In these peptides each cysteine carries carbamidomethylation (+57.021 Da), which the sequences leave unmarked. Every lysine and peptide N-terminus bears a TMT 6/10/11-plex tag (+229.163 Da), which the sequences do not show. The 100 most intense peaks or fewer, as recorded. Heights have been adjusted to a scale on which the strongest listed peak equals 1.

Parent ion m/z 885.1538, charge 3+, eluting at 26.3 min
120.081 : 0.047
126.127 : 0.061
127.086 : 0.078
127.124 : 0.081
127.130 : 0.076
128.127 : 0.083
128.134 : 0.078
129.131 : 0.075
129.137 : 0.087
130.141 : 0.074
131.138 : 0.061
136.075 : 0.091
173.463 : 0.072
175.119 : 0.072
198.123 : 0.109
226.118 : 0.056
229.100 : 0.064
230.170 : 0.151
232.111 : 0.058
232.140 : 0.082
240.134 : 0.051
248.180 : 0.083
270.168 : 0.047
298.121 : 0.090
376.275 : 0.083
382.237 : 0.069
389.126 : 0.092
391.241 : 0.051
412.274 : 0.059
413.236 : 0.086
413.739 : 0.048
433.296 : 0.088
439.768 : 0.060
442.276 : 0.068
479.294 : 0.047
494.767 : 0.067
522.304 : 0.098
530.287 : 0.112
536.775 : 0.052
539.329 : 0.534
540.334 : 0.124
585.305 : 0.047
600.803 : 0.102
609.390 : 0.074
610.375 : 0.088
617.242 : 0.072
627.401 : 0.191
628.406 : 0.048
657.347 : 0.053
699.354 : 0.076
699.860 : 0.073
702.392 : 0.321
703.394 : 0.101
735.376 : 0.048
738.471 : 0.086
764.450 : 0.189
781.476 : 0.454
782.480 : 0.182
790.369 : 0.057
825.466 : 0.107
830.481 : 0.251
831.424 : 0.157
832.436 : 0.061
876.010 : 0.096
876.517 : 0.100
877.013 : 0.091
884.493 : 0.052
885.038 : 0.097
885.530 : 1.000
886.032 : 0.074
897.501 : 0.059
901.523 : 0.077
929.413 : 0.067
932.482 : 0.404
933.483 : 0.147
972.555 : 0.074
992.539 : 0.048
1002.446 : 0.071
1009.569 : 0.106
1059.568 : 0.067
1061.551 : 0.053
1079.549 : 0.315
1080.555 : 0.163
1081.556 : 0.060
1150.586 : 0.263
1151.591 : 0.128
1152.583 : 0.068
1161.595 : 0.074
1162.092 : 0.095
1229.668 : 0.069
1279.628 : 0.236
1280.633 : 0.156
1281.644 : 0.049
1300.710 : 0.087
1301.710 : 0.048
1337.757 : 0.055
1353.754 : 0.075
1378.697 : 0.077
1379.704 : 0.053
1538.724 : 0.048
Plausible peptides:
1. IANPEAYAVAAPAAAAAAPVEEK, probability 90%
Mods: only the fixed ones; Formula: C114[13C]8H195N27[15N]2O36; Theoretical neutral mass: 2652.4529 Da; Bonds covered: 9 of 22; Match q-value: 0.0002; Protein match: 60S acidic ribosomal protein P0 (CTHT_0067070, G0SGP3); Residues: 267-289; Neutral mass: 2652.440 Da; Order not shown by the fragments: I1-A6, Y7-A8, V9-A10, P12-A15, P19-E22
Assigned peaks:
y5+: 830.481
tag ion: 230.170
b6+: 825.466
y8++: 522.304
imm. Y: 136.075
reporter: 129.137
b11+: 1300.710
y1+: 376.275
reporter: 128.127
reporter: 127.124
reporter: 128.134
y6+: 901.523
reporter: 127.130
reporter: 129.131
y12+: 1353.754
reporter: 130.141
y7+: 972.555
b10+: 1229.668
b8+: 1059.568
reporter: 131.138
reporter: 126.127
b11+ iso1: 1301.710

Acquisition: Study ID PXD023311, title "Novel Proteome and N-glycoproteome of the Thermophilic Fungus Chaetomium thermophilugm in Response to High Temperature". The sample was prepared from Thermochaetoides thermophila. Sample conditions: strain: CGMCC 3.17990; material: mycelium; medium: CCM medium; time: 3 days growth; temperature: 30, 50 and 55 °C mixed in one TMT set; fraction: 15. The digestion used trypsin. The spectra come from Q Exactive Plus, and fragmentation was by HCD.